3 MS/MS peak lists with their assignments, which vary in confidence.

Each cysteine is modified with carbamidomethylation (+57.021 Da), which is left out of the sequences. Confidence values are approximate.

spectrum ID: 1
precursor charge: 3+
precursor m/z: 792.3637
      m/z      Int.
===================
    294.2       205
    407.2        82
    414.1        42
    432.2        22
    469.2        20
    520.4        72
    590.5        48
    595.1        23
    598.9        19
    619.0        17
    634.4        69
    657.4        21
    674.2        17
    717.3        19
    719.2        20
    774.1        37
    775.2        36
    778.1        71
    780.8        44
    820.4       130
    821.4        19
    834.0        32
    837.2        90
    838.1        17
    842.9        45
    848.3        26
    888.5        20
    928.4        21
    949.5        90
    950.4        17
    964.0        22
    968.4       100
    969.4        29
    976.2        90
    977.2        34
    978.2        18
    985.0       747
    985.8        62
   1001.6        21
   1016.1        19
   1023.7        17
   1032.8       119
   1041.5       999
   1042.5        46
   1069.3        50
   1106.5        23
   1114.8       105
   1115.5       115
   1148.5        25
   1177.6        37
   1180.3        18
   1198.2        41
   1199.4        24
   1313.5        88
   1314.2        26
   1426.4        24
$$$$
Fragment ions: 294.2 = y(2) +FK, 407.2 = y(3) +I, 520.4 = y(4) +L, 634.4 = y(5) +N, 820.4 = y(7) +EG, 949.5 = y(8) +E, 1177.6 = y(10) +DL, 432.2 = b(4), 595.1 = b(5) +Y, 837.2 = b(7) +LE, 968.4 = b(8) +M, 1069.3 = b(9) +T, 1313.5 = b(11) +ED, 657.4 = b(11)²⁺, 842.9 = b(14)²⁺ +LEE, 928.4 = b(16)²⁺ +GN, 985.0 = b(17)²⁺ +L, 1041.5 = b(18)²⁺ +I, 1115.5 = b(19)²⁺ +F, 414.1 = b(4)-H2O, 976.2 = b(17)-H2O²⁺, 1032.8 = b(18)-H2O²⁺ or b(18)-NH3²⁺, 821.4 = y(7) 13C, 838.1 = b(7) 13C, 969.4 = b(8) 13C
Assignment: CAAEYLEMTEDLEEGNLIFK (confidence 99%)
Modifications: only the fixed ones
Precursor neutral mass: 2374.069 Da
Stretches of unproven order: C1-E4, L6-E7

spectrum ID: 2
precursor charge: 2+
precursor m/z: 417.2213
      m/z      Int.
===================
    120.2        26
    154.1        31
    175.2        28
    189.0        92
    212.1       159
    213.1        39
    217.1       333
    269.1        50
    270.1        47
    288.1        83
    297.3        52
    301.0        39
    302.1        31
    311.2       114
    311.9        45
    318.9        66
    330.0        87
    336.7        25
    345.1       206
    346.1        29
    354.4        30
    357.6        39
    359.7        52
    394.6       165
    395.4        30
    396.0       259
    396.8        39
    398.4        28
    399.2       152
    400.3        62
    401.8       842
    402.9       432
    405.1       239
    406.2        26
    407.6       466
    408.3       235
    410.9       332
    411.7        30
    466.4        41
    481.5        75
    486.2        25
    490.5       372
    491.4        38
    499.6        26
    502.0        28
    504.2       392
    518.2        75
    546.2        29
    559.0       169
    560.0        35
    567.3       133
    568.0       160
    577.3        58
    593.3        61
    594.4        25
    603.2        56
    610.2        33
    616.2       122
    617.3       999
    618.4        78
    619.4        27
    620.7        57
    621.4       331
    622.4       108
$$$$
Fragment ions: 288.1 = y(2) +LR, 504.2 = y(4) +SE, 617.3 = y(5) +I, 217.1 = b(2) +SE, 330.0 = b(3) +I, 546.2 = b(5) +SE, 189.0 = a(2), 518.2 = a(5), 399.2 = b(4)-H2O or y(3)-H2O, 408.3 = precursor-H2O²⁺, 618.4 = y(5) 13C
Assignment: SEISELR (confidence 60%)
Precursor neutral mass: 832.428 Da

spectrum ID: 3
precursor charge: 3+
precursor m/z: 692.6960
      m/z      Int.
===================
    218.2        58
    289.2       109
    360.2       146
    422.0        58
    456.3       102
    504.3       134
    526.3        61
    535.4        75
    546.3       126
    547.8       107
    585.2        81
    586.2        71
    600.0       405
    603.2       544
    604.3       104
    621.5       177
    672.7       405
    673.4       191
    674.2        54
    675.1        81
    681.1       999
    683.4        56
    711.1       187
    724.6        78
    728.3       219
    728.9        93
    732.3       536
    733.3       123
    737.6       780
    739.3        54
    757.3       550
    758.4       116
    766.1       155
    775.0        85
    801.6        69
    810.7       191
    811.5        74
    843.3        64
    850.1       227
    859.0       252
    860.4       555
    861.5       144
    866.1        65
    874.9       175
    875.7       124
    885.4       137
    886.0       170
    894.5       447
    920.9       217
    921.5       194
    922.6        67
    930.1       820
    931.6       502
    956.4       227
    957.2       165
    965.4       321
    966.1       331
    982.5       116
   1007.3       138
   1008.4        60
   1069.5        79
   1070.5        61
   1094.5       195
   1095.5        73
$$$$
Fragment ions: 218.2 = y(2) +AK, 289.2 = y(3) +A, 360.2 = y(4) +A, 546.3 = y(5) +W, 603.2 = y(6) +G, 732.3 = y(7) +E, 860.4 = y(8) +Q, 1007.3 = y(9) +F, 504.3 = y(9)²⁺, 1094.5 = y(10) +S, 547.8 = y(10)²⁺, 711.1 = y(13)²⁺ +TPQ, 810.7 = y(15)²⁺ +EA, 456.3 = b(4), 982.5 = b(9), 1069.5 = b(10) +S, 535.4 = b(10)²⁺, 672.7 = b(12)²⁺ +FQ, 737.6 = b(13)²⁺ +E, 766.1 = b(14)²⁺ +G, 859.0 = b(15)²⁺ +W, 894.5 = b(16)²⁺ +A, 930.1 = b(17)²⁺ +A, 965.4 = b(18)²⁺ +A, 843.3 = y(8)-NH3, 739.3 = b(7)-H2O, 526.3 = b(10)-H2O²⁺, 600.0 = b(11)-H2O²⁺, 885.4 = b(16)-H2O²⁺, 920.9 = b(17)-H2O²⁺, 956.4 = b(18)-H2O²⁺, 585.2 = b(5) or y(6)-H2O, 604.3 = y(6) 13C, 733.3 = y(7) 13C, 861.5 = y(8) 13C, 1008.4 = y(9) 13C, 1070.5 = b(10) 13C, 1095.5 = y(10) 13C
Assignment: KTLIEATPQSFQEGWAAAK (confidence 99%)
Modifications: none
Precursor neutral mass: 2075.066 Da
Stretches of unproven order: K1-I4, E5-A6, T7-Q9

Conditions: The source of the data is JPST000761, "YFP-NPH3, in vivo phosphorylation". The sample was taken from Arabidopsis thaliana. The study maps in vivo phosphorylation sites of the phototropism signalling protein NPH3 in Arabidopsis. YFP-tagged NPH3 was immunoprecipitated from transgenic plants, apparently kept in darkness or exposed to blue light, and analysed by LC-MS/MS. Proteins were cut into peptides with trypsin. The instrument in this experiment was LTQ Orbitrap. Fragment m/z values are accurate only to about 0.5.